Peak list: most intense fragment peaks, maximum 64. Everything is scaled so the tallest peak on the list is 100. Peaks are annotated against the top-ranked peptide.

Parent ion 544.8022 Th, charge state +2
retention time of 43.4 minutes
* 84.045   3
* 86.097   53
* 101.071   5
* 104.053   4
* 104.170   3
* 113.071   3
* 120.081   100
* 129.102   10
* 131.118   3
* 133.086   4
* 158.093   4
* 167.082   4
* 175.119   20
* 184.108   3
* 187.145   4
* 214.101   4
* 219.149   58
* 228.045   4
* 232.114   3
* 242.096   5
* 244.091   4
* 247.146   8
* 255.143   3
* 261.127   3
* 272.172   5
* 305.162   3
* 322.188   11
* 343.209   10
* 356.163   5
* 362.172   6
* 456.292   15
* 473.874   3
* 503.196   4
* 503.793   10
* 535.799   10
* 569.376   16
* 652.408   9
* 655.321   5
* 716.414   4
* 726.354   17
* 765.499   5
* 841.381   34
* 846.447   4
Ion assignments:
84.045: immonium Q-NH3
86.097: immonium L/I
101.071: a1
104.053: immonium M
158.093: y1-NH3
175.119: y1
232.114: a2
242.096: b2-H2O
255.143: y2-NH3
272.172: y2
343.209: y3
356.163: b3-NH3
456.292: y4
503.196: b4-NH3
535.799: p-H2O 2+
569.376: y5
716.414: y6
765.499: y7-CH4SO
Match: QMIM[Oxidation]ILAPR
How sure: secure
PTMs: oxidation on M4 | Chemical formula: C47H85N13O12S2 | Monoisotopic mass: 1087.5882 Da | Precursor mass error: +1.5 ppm | Intensity explained: 35% | Bonds covered: 6 of 8 | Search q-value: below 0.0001 | From protein: Translation initiation factor IF-3 (infC, B8H312)
Probable second peptide in the scan: FVDAGFEFR (2+), giving b2 247.146, y2 322.188, b3 362.172, y5 655.321, y6 726.354, y7 841.381

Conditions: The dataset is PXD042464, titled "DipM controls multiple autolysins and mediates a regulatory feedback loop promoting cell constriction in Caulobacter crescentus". The sample under study is from Caulobacter vibrioides. Experimental condition: strain: NA1000 derivative; material: cells; extract: anti-FLAG co-immunoprecipitation after formaldehyde crosslinking. Peptides were generated by digestion with trypsin. Measured on Q Exactive Plus (HCD).